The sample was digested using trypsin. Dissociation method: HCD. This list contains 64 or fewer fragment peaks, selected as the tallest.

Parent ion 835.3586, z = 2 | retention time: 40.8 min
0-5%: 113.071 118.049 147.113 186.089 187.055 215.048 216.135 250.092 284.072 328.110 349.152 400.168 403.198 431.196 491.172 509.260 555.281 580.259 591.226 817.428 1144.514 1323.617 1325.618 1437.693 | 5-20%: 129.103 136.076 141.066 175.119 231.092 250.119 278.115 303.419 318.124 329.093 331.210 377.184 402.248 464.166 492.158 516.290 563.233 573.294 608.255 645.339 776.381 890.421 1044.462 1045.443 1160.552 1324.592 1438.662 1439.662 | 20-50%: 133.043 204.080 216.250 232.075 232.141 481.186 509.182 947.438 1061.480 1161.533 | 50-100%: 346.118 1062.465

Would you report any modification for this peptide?
Yes. Modification list: carbamidomethylation on C1 and deamidation on N6.

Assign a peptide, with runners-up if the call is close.
C[+57.0215]ANYVN[+0.9840]GNMENAVGR (prob. 0.99)

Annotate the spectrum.
* 1062.47 = y10
* 346.12 = b3
* 232.08 = b2
* 1161.53 = y11
* 509.18 = b4
* 947.44 = y9
* 204.08 = a2
* 232.14 = y2
* 133.04 = a1
* 481.19 = a4
* 250.12 = int. NY-CO
* 278.12 = int. NY
* 516.29 = y5
* 136.08 = immonium Y
* 1045.44 = y10-NH3
* 175.12 = y1
* 1324.59 = y12
* 1044.46 = y10-H2O
* 331.21 = y3
* 645.34 = y6
* 402.25 = y4
* 776.38 = y7
* 492.16 = b4-NH3
* 318.12 = a3
* 377.18 = int. NYV
* 329.09 = b3-NH3
* 608.26 = b5
* 890.42 = y8
* 580.26 = a5
* 349.15 = int. ANY
* 491.17 = b4-H2O
* 591.23 = b5-NH3
* 328.11 = b3-H2O
* 186.09 = int. AN
* 1144.51 = y11-NH3

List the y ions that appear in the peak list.
y1, y2, y3, y4, y5, y6, y7, y8, y9, y10, y11 and y12.

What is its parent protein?
Neprilysin (MME, P08473, Homo sapiens), residues 411 to 425; number of other genes with the same peptide: 1.

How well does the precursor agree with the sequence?
The error is +2.5 ppm, given a calculated m/z of 835.3565.

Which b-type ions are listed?
b2, b3, b4 and b5.